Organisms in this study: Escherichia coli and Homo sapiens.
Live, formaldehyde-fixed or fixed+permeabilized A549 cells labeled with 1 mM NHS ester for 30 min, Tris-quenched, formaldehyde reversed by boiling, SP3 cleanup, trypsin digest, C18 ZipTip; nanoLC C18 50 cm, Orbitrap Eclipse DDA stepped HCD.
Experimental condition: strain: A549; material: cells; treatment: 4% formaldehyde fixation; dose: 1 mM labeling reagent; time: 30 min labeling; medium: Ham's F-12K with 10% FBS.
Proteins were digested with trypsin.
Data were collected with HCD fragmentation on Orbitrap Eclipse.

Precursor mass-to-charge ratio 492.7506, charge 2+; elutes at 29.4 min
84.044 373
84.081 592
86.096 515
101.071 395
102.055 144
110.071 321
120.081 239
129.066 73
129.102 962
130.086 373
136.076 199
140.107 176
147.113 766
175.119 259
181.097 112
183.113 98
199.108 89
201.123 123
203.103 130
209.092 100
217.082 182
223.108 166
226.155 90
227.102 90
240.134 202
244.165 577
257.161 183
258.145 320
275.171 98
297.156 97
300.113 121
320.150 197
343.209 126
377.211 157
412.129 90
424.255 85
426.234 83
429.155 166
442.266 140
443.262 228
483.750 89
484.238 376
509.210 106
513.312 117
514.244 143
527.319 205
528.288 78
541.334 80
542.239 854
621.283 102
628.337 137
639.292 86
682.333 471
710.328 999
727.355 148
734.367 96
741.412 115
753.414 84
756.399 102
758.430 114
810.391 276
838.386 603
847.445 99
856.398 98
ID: C(pyrocam)RELPAQK
Confidence in the match: 75%
Fragment matches: b6 at 710.328, y1-H2O at 129.102, b4 at 542.239, y1 at 147.113, b7 at 838.386, imm. K-NH3 at 84.081, imm. L/I at 86.096, a6 at 682.333, imm. Q at 101.071, precursor-NH3++ at 484.238, y1-NH3 at 130.086, imm. E-H2O at 84.044, y2-NH3 at 258.145, a7 at 810.391, y4 at 443.262, b5++ at 320.150, y2-H2O at 257.161, b3 at 429.155, imm. E at 102.055, a4 at 514.244, b2 at 300.113, b5-H2O at 621.283, y2 at 275.171, internal PAQ at 297.156, b3-NH3 at 412.129, precursor-H2O++ at 483.750, b5 at 639.292, y4-NH3 at 426.234